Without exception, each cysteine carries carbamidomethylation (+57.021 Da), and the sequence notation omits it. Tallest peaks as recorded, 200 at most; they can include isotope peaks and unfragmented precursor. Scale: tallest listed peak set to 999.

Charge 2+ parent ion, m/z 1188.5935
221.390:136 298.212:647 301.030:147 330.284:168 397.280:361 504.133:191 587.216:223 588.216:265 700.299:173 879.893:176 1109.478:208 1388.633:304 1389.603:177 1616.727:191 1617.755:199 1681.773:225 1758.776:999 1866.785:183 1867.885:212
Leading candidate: ALLVLWDINTQSNEETAGM(+15.99)VR
Confidence: 60%
Lower-ranked matches: -
Observed mass: 2375.172 Da
Annotated peaks:
mz,ion
298.212,b3
397.280,b4
1109.478,y10
1388.633,y13-CH4SO

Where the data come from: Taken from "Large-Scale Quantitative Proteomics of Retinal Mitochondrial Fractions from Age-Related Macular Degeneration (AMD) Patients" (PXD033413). Species: Homo sapiens. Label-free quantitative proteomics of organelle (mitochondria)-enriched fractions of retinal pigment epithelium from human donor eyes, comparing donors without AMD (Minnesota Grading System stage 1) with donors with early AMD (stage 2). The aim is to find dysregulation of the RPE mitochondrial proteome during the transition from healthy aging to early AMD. Sample conditions: material: retinal pigment epithelium, organelle-enriched fraction; clinical group: no AMD (Minnesota Grading System stage 1). The protease used was trypsin. The measurements were made on Orbitrap Fusion Lumos.